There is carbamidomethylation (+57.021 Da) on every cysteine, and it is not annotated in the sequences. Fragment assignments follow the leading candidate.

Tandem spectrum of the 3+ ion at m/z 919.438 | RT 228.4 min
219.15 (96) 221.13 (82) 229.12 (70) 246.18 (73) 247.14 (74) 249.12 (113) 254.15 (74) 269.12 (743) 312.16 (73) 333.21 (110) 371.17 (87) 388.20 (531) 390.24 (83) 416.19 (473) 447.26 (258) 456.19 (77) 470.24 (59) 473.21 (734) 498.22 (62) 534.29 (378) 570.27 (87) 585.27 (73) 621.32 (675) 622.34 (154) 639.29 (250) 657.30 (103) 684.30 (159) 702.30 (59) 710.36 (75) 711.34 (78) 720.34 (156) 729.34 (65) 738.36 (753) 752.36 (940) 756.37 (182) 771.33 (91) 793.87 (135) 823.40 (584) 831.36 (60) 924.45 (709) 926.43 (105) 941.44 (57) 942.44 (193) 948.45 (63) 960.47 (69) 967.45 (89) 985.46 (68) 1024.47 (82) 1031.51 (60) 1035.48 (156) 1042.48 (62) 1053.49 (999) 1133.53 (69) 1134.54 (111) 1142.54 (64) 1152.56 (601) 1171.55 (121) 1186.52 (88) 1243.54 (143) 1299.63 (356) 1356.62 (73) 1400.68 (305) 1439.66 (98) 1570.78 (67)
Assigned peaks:
mz,ion
246.18,y2 +VK
333.21,y3 +S
390.24,y4 +G
447.26,y5 +G
534.29,y6 +S
621.32,y7 +S
752.36,y8 +M
823.40,y9 +A
924.45,y10 +T
1053.49,y11 +E
1152.56,y12 +V
1299.63,y13 +F
1400.68,y14 +T
1570.78,y16 +GL
1142.54,y22^2+
269.12,b3 +(+26.02)-AGN
416.19,b4 +F
473.21,b5 +G
570.27,b6 +P
657.30,b7 +S
756.37,b8 +V
942.44,b9 +W
1186.52,b11 +DE
1243.54,b12 +G
1356.62,b13 +L
1035.48,y11-H2O
1134.54,y12-H2O
1133.53,y22-H2O^2+
456.19,b5-NH3
639.29,b7-H2O
738.36,b8-H2O
1439.66,b14-H2O
388.20,a4
219.15,int. FV-CO
221.13,int. TF-CO
229.12,int. VE
247.14,int. FV
249.12,int. TF
470.24,int. PSVW
585.27,int. PSVWD
What it could be:
#1 (+26.02)-AGNFGPSVWDEGLTFVETAMSSGGSVK - 0.85
#2 none of these - 0.15
Modified residues: an acetaldehyde adduct on the N-terminus | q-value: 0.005 | Stretches of unproven order: A1-N3, D10-E11, V26-K27

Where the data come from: Sample details: organism: Synechococcus; treatment: cyanophage infection. Proteins were proteolysed with trypsin. Acquired on Q Exactive with HCD.